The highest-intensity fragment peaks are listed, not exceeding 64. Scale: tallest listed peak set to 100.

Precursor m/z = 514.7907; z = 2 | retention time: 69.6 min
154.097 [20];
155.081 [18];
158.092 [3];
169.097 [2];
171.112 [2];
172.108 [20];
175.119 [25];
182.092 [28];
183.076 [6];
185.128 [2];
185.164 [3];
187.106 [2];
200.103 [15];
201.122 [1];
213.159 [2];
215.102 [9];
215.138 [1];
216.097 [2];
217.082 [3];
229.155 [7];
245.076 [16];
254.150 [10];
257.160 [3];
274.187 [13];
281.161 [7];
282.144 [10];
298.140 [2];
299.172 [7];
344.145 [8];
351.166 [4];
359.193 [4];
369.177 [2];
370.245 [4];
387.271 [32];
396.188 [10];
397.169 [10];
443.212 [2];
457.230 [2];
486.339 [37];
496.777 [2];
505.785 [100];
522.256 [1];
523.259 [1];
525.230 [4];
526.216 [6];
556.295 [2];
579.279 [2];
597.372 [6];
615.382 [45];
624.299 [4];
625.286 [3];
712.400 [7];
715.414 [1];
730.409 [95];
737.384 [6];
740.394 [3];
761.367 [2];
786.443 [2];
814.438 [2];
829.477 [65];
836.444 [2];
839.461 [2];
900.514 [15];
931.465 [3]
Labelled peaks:
| m/z | ion |
|---|---|
| 175.119 | y1 +R |
| 274.187 | y2 +V |
| 387.271 | y3 +L |
| 486.339 | y4 +V |
| 615.382 | y5 +E |
| 730.409 | y6 +D |
| 829.477 | y7 +V |
| 900.514 | y8 +A |
| 200.103 | b2 +QA |
| 299.172 | b3 +V |
| 158.092 | y1-NH3 |
| 257.160 | y2-NH3 |
| 370.245 | y3-NH3 |
| 597.372 | y5-H2O |
| 712.400 | y6-H2O |
| 182.092 | b2-H2O |
| 183.076 | b2-NH3 |
| 281.161 | b3-H2O |
| 282.144 | b3-NH3 |
| 396.188 | b4-H2O |
| 397.169 | b4-NH3 |
| 525.230 | b5-H2O |
| 526.216 | b5-NH3 |
| 624.299 | b6-H2O |
| 625.286 | b6-NH3 |
| 737.384 | b7-H2O |
| 836.444 | b8-H2O |
| 172.108 | a2 |
| 505.785 | p-H2O 2+ |
| 171.112 | int(AV) |
| 185.164 | int(VL-CO) |
| 187.106 | int(VD-CO) |
| 213.159 | int(VL) |
| 215.102 | int(VD) |
| 217.082 | int(DE-CO) |
| 245.076 | int(DE) |
| 344.145 | int(VDE) |
| 443.212 | int(VDEV) |
| 457.230 | int(DEVL) |
First choice: QAVDEVLVR [99%]
Modifications: none | Chemical formula: C44H77N13O15 | Precursor mass error: +0.6 ppm | Protein's organism: Aquifex aeolicus | Observed mass: 1027.567 Da | Order taken from the database: none

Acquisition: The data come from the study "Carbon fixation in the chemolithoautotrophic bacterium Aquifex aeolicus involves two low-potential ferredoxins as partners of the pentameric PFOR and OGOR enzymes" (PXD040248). This sample is of Aquifex aeolicus origin. Conditions of this sample: strain: VF5; material: cells; medium: SME mineral medium with thiosulfate under H2/CO2; time: late exponential phase; extract: total protein extract (5% SDS), S-Trap digestion. Protease for the digest: trypsin. Fragment spectra were generated by HCD and measured on Q Exactive.